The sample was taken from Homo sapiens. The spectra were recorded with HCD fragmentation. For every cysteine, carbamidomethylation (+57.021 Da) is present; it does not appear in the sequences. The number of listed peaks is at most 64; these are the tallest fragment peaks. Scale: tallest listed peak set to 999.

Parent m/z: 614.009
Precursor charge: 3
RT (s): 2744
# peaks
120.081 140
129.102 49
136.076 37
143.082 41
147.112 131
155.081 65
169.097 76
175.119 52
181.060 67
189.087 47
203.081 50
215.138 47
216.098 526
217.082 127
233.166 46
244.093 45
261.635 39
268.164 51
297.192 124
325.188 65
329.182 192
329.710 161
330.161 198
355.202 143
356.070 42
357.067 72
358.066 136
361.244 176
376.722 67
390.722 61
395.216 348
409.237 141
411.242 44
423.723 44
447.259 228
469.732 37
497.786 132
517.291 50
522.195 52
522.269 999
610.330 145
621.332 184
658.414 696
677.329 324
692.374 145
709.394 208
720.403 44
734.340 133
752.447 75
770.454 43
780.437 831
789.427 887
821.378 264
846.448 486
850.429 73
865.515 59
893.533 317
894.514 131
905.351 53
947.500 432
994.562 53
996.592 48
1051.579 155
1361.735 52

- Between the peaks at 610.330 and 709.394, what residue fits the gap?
  The distance between the peaks is 99.064, which fits the residue mass of valine (V), 99.068.

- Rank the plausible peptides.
  PRLENVAITGPAVPYSR
How sure: 99%

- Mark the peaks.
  [(175.12, "y1"), (522.27, "y4"), (261.64, "y4++"), (621.33, "y5"), (692.37, "y6"), (789.43, "y7"), (395.22, "y7++"), (846.45, "y8"), (423.72, "y8++"), (947.50, "y9"), (610.33, "b5"), (709.39, "b6"), (355.20, "b6++"), (780.44, "b7"), (390.72, "b7++"), (893.53, "b8"), (447.26, "b8++"), (994.56, "b9"), (497.79, "b9++"), (1051.58, "b10"), (517.29, "b10-H2O++"), (155.08, "internal GP"), (169.10, "internal PA"), (215.14, "internal IT"), (216.10, "internal EN-CO"), (244.09, "internal EN"), (268.16, "internal PAV"), (325.19, "internal GPAV"), (136.08, "imm Y")]

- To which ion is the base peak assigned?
  m/z 522.269: y4, the last 4 residues (PYSR), charge 1+.

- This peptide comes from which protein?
  E3 ubiquitin-protein ligase NEDD4 (NEDD4, P46934), residues 923 to 939.

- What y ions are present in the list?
  y1, y4, y5, y6, y7, y8 and y9.